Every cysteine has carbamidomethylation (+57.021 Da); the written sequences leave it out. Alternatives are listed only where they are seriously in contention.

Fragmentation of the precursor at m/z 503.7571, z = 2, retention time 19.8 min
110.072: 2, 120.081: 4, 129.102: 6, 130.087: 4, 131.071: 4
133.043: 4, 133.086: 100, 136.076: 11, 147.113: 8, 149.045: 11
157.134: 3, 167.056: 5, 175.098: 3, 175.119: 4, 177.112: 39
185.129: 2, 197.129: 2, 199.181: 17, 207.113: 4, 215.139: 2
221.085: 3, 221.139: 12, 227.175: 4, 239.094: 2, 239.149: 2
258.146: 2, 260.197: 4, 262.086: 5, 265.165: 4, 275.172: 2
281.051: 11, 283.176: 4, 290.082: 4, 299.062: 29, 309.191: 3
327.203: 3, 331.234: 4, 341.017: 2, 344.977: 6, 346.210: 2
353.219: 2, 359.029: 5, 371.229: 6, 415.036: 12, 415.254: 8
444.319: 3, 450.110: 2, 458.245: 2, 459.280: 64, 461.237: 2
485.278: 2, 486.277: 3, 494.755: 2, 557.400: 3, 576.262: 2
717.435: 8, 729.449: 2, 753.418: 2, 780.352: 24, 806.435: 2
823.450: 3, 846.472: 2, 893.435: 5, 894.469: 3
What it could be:
1) CECLLALK (probable, 90%)
Modifications: only the fixed ones
Mass error: +0.9 ppm
Backbone bonds with an ion: 7 of 7
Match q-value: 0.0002
Stretches of unproven order: none
Fragment matches:
m/z 129.102: y1-H2O+
m/z 130.087: y1-NH3+
m/z 133.043: a1+
m/z 147.113: y1+
m/z 260.197: y2+
m/z 262.086: a2+
m/z 290.082: b2+
m/z 331.234: y3+
m/z 444.319: y4+
m/z 450.110: b3+
m/z 494.755: precursor-H2O++
m/z 557.400: y5+
m/z 717.435: y6+
m/z 846.472: y7+

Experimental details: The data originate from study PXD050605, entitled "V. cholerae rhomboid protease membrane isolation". Sample organism: Vibrio cholerae O1 biovar El Tor str. N16961. The enzyme used for digestion was trypsin. Measurements were performed with Orbitrap Fusion Lumos as the instrument.